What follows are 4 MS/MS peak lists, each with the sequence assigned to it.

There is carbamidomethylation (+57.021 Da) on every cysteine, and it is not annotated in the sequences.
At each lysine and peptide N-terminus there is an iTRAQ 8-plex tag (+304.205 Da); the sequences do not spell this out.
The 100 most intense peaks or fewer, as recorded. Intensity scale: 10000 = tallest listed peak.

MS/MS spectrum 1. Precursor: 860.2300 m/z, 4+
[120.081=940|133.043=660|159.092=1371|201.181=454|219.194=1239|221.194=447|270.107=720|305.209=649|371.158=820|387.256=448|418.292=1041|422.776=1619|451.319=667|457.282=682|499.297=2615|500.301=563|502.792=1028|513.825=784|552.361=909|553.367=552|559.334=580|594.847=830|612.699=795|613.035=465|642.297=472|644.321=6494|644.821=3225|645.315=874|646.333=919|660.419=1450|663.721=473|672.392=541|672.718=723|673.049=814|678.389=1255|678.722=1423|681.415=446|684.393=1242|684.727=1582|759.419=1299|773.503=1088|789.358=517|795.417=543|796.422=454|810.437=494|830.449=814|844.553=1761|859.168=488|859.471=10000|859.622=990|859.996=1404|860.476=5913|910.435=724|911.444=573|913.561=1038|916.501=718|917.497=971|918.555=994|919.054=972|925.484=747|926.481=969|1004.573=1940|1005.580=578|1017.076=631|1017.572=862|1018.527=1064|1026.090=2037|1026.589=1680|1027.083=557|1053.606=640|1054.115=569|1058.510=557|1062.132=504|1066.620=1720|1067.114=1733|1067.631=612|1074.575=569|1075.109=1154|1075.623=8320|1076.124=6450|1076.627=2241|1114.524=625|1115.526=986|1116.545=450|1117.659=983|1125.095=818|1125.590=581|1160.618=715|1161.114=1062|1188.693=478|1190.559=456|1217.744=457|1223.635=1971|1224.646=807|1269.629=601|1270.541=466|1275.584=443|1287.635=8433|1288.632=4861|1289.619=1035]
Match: ILELACIATNKNTVPGDTSALM[+15.9949]PGGIR selected as M+1
Conf.: 0.99
Other candidates: none
Formula: C134[13C]14H254N40[15N]2O46S2
Calculated mass: 3435.8679 Da
Cleavages seen: 18 of 26
Identified fragments: 1287.635 = y13; 1075.623 = b14 2+; 644.321 = y13 2+; 1076.124 = b14 2+ 13C; 1288.632 = y13 13C; 644.821 = y13 2+ 13C; 499.297 = y5; 1076.627 = b14 2+ 13C2; 1026.090 = b13 2+; 1223.635 = y13-CH4SO; 1004.573 = b6; 844.553 = b5; 1067.114 = b14-H2O 2+ 13C; 1066.620 = b14-H2O 2+; 1026.589 = b13 2+ 13C; 660.419 = b3; 759.419 = y7; 773.503 = b4; 1018.527 = y10; 1161.114 = y20 2+ 13C; 418.292 = b1; 918.555 = b11 2+; 1117.659 = b7; 919.054 = b11 2+ 13C; 917.497 = y9; 926.481 = y24 3+; 646.333 = y6; 1017.572 = b13-NH3 2+; 371.158 = int PGDT; 1125.095 = y19 2+; 830.449 = y8; 1224.646 = y13-CH4SO 13C; 270.107 = int PGD; 1160.618 = y20 2+; 133.043 = immonium C(cam); 1017.076 = b13-H2O 2+; 1269.629 = y13-H2O; 1125.590 = y19 2+ 13C; 1005.580 = b6 13C; 1074.575 = y18 2+; 500.301 = y5 13C; 1027.083 = b13 2+ 13C2; 1188.693 = b8; 1190.559 = y12; 1116.545 = y11-NH3

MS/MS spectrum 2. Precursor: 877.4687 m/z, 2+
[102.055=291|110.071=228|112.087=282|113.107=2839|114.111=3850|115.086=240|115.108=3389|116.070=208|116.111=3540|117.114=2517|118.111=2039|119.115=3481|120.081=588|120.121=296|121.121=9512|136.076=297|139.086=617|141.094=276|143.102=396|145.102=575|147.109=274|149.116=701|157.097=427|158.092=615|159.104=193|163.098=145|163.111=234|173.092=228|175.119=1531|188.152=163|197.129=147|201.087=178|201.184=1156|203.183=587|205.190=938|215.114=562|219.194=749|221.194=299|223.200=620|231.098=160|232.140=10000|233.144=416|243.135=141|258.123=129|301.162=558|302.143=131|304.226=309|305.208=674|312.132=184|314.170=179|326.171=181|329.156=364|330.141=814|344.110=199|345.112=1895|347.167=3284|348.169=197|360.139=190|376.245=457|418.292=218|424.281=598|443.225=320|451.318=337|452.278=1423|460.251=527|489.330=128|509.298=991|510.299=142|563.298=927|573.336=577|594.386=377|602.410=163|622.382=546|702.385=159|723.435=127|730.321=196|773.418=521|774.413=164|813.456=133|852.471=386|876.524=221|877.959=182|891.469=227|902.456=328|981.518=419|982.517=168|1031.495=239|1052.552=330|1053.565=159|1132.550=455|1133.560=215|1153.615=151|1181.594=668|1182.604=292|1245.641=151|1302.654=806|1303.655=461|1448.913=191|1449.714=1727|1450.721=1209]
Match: FGLTEEAEIIN[+0.9840]GR
Conf.: 0.99
Other candidates: none
Formula: C70[13C]7H124N19[15N]O26
Calculated mass: 1752.9201 Da
Cleavages seen: 12 of 12
Identified fragments: 232.140 = y2; 121.121 = reporter ion; 114.111 = reporter ion; 116.111 = reporter ion; 119.115 = reporter ion; 115.108 = reporter ion; 347.167 = y3; 113.107 = reporter ion; 117.114 = reporter ion; 118.111 = reporter ion; 175.119 = y1; 452.278 = b1; 509.298 = b2; 330.141 = y3-NH3; 1302.654 = y12; 1181.594 = b8; 158.092 = y1-NH3; 424.281 = a1; 573.336 = y5; 215.114 = y2-NH3; 622.382 = b3; 460.251 = y4; 773.418 = y7; 1303.655 = y12 13C; 1132.550 = y10; 981.518 = b6; 233.144 = y2 13C; 852.471 = b5; 594.386 = a3; 329.156 = y3-H2O; 1052.552 = b7; 902.456 = y8; 443.225 = y4-NH3; 120.121 = reporter ion; 1182.604 = b8 13C; 102.055 = immonium E; 112.087 = immonium R-NH3; 1031.495 = y9; 173.092 = int EA-CO; 1133.560 = y10 13C; 348.169 = y3 13C; 360.139 = int TEE; 314.170 = int AEI; 201.087 = int EA; 982.517 = b6 13C; 231.098 = int TE; 702.385 = y6; 1245.641 = y11; 510.299 = b2 13C; 243.135 = int EI; 723.435 = b4

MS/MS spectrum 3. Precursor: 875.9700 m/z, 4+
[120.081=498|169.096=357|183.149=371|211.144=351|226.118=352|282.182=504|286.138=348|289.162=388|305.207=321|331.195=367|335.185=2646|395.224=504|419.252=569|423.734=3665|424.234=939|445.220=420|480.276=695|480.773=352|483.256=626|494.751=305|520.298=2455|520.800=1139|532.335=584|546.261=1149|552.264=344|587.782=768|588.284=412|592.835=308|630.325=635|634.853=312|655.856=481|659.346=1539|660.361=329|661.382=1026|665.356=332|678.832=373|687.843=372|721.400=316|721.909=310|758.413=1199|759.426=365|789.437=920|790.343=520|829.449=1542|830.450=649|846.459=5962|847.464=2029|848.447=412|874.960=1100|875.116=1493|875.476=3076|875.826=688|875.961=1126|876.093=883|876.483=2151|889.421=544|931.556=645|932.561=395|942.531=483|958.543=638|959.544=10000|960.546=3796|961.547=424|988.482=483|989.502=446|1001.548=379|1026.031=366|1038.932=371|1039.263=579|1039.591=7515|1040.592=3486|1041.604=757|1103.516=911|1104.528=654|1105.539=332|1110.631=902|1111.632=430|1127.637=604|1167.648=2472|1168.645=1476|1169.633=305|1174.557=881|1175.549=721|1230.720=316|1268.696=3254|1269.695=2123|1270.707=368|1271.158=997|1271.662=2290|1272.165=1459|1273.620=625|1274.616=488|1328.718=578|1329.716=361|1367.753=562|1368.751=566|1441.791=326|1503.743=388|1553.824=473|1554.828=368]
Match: NLEQGLPAGSGLFCVVDAVTGAPLAVLQENR selected as M+1
Conf.: 0.99
Other candidates: none
Formula: C146[13C]7H251N42[15N]O48S
Calculated mass: 3498.8448 Da
Cleavages seen: 21 of 30
Identified fragments: 959.544 = b6; 1039.591 = y9; 846.459 = b5; 960.546 = b6 13C; 1040.592 = y9 13C; 1268.696 = y12; 1167.648 = y11; 520.298 = y9 2+; 1271.662 = y25 2+ 13C; 1269.695 = y12 13C; 847.464 = b5 13C; 829.449 = y7; 659.346 = y5; 1168.645 = y11 13C; 1272.165 = y25 2+ 13C2; 758.413 = y6; 546.261 = y4; 520.800 = y9 2+ 13C; 661.382 = b3; 1271.158 = y25 2+; 789.437 = b4; 1110.631 = y10; 1041.604 = y9 13C2; 830.450 = y7 13C; 931.556 = a6; 483.256 = int PAGSGL; 1127.637 = b8; 532.335 = b2; 1328.718 = b11; 419.252 = b1; 1368.751 = y13 13C; 1367.753 = y13; 282.182 = int LPA; 942.531 = y8; 1553.824 = y15; 1111.632 = y10 13C; 961.547 = b6 13C2; 932.561 = a6 13C; 289.162 = y2; 183.149 = int LP-CO; 1270.707 = y12 13C2; 1554.828 = y15 13C; 1329.716 = b11 13C; 169.096 = int PA; 226.118 = int PAG; 211.144 = int LP; 286.138 = int VDA; 1441.791 = b12; 634.853 = y12 2+

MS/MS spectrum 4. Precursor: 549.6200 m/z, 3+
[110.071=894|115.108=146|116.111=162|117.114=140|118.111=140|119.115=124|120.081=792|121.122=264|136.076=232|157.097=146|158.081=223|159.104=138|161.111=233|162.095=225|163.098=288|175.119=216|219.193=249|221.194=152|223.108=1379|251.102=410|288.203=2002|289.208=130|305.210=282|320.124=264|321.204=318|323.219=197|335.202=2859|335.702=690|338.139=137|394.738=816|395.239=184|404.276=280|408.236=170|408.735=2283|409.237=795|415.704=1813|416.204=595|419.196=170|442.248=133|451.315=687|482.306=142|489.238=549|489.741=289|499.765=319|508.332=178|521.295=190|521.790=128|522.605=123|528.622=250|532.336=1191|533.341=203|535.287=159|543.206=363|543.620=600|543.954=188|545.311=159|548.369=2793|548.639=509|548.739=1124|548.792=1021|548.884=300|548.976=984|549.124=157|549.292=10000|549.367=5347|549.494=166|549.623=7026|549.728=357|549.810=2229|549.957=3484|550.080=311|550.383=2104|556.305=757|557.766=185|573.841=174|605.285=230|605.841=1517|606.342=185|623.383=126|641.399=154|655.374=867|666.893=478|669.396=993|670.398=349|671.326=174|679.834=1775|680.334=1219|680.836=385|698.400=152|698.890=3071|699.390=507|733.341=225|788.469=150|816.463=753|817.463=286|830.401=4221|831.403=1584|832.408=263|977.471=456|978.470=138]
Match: VQHFPQSDDLR selected as M+1
Conf.: 0.99
Other candidates: none
Formula: C65[13C]7H112N21[15N]O22
Calculated mass: 1644.8527 Da
Cleavages seen: 8 of 10
Identified fragments: 549.292 = p 3+; 549.623 = p 3+ 13C; 830.401 = y7; 549.957 = p 3+ 13C2; 335.202 = b3 2+; 408.735 = b4 2+; 288.203 = y2; 415.704 = y7 2+; 679.834 = b9 2+; 831.403 = y7 13C; 680.334 = b9 2+ 13C; 532.336 = b2; 669.396 = b3; 110.071 = immonium H; 409.237 = b4 2+ 13C; 556.305 = b7-NH3 2+; 816.463 = b4; 335.702 = b3 2+ 13C; 543.620 = p-NH3 3+; 416.204 = y7 2+ 13C; 489.238 = y8 2+; 977.471 = y8; 680.836 = b9 2+ 13C2; 543.206 = int PQSDD; 670.398 = b3 13C; 489.741 = y8 2+ 13C; 817.463 = b4 13C; 305.210 = whole tag; 404.276 = b1; 121.122 = reporter ion; 832.408 = y7 13C2; 605.285 = y5; 733.341 = y6; 175.119 = y1; 533.341 = b2 13C; 521.295 = b6 2+; 543.954 = p-NH3 3+ 13C; 557.766 = y9 2+; 671.326 = b9-NH3 2+; 116.111 = reporter ion; 641.399 = a3; 788.469 = a4; 115.108 = reporter ion; 118.111 = reporter ion; 117.114 = reporter ion; 978.470 = y8 13C; 289.208 = y2 13C; 119.115 = reporter ion

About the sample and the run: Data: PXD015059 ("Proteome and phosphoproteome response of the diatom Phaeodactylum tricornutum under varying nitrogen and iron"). Sample from Phaeodactylum tricornutum. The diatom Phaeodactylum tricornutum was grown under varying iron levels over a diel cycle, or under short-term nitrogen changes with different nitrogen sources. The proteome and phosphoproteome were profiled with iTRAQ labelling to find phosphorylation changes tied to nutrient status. Conditions of this sample: material: cells. The peptides result from digestion with trypsin. The peptides were measured on LTQ Orbitrap Velos.